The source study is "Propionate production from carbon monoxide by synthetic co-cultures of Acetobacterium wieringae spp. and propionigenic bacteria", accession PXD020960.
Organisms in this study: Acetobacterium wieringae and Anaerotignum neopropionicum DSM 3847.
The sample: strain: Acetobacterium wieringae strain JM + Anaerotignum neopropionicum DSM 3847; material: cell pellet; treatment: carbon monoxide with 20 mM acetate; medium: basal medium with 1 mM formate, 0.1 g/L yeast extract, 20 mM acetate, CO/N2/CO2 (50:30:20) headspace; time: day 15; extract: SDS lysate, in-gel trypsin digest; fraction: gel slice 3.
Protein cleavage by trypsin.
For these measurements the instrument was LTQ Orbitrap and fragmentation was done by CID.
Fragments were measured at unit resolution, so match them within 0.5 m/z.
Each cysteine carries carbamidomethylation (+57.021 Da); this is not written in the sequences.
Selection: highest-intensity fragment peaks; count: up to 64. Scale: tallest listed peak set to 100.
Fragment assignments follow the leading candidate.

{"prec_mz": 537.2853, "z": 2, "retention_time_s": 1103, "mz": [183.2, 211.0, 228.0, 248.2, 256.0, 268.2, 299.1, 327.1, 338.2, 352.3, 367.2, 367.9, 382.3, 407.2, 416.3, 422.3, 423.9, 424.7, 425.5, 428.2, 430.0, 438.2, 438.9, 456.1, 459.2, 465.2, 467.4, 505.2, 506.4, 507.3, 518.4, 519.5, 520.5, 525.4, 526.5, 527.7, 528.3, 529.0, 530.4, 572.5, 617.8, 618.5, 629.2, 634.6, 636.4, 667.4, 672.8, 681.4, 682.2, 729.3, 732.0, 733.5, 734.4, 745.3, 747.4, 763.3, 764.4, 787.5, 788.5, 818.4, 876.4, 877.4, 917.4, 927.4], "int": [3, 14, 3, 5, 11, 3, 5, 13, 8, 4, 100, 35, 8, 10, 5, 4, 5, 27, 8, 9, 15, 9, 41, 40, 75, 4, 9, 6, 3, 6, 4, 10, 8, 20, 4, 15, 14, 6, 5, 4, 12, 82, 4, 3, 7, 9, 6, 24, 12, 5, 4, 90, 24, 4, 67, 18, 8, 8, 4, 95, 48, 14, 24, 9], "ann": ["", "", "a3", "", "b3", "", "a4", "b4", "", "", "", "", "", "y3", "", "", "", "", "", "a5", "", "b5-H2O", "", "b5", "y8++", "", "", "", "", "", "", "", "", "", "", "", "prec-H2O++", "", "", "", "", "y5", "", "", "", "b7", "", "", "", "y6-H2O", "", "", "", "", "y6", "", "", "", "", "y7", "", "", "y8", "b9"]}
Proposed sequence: GVVAEPNPYK
Confidence in the match: near certain
PTMs: none; Chemical formula: C49H76N12O15; Calculated monoisotopic mass: 1072.5553 Da; Mass error: +0.7 ppm; Backbone bonds with an ion: 6 of 9; Neutral mass: 1072.556 Da